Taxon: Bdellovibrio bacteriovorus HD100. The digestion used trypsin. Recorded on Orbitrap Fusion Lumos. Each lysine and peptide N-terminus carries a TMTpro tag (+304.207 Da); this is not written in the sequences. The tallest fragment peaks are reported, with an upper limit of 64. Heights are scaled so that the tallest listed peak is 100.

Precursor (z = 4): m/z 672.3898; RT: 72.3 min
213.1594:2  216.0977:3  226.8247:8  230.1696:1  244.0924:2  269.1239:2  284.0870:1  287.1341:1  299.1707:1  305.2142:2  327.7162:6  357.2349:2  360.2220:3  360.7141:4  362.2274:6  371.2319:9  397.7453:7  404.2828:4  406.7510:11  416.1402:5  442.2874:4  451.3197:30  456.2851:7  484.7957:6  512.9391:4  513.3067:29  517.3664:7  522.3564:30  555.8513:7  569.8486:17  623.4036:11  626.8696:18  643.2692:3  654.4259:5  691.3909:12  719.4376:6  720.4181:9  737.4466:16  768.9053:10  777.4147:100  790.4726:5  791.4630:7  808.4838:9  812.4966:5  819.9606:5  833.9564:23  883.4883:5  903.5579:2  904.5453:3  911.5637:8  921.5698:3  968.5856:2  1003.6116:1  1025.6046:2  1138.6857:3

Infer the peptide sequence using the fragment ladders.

The precursor has m/z 672.3898 and charge 4+, which gives a neutral mass of 2685.530 Da.

y ladder as read from the C-terminus, with water plus a proton (19.018) as the base:
y1 451.3197: +432.3019 = K(+304.21)
y2 522.3564: +71.0367 = A
y3 623.4036: +101.0472 = T
y4 737.4466: +114.0430 = N
y5 808.4838: +71.0372 = A
y6 921.5698: +113.0860 = L/I
Step from the last y ion to MH+: 1764.97 = an unread stretch

Reading the b ions from the N-terminus, with a proton (1.007) as the start:
b1 404.2828: +403.2755 = V with the terminal +304.21
b2 517.3664: +113.0836 = L/I
b3 654.4259: +137.0595 = H
b5 812.4966: +158.0707 = a gap, perhaps A + S, or G + T
b6 911.5637: +99.0671 = V
b7 968.5856: +57.0219 = G
b8 1025.6046: +57.0190 = G
b9 1138.6857: +113.0811 = L/I

Joining the ladders at b 1138.6857 and y 921.5698: 627.29 = an unread stretch

What the steps support is VLH<gap 158.0707>VGGL<gap 627.29>LANTAK; they leave the rest open. Leu and Ile weigh the same, so both are written L.

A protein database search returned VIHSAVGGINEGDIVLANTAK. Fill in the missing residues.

158.0707 = SA (calculated 158.069)
627.29 = NEGDIV (calculated 627.286)
Its calculated mass is 2685.531 Da, and the precursor gives 2685.530.

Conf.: very high
Peaks accounted for: internal IV (213.1594); internal NT (216.0977); internal NE (244.0924); internal ANT-H2O (269.1239); internal ANT (287.1341); internal LAN (299.1707); intact tag (305.2142); b3 2+ (327.7162); y4-H2O 2+ (360.2220); y4-NH3 2+ (360.7141); b4-H2O 2+ (362.2274); b4 2+ (371.2319); b5-H2O 2+ (397.7453); b1 (404.2828); b5 2+ (406.7510); internal NEGD (416.1402); y1 (451.3197); b6 2+ (456.2851); b7 2+ (484.7957); b8 2+ (513.3067); b2 (517.3664); y2 (522.3564); b9 2+ (569.8486); y3 (623.4036); b10 2+ (626.8696); b3 (654.4259); b11 2+ (691.3909); y4-H2O (719.4376); y4-NH3 (720.4181); y4 (737.4466); b13-NH3 2+ (768.9053); b13 2+ (777.4147); y5-H2O (790.4726); y5-NH3 (791.4630); y5 (808.4838); b5 (812.4966); b14 2+ (833.9564); b15 2+ (883.4883); y6-H2O (903.5579); y6-NH3 (904.5453); b6 (911.5637); y6 (921.5698); b7 (968.5856); y7-NH3 (1003.6116); b8 (1025.6046); b9 (1138.6857)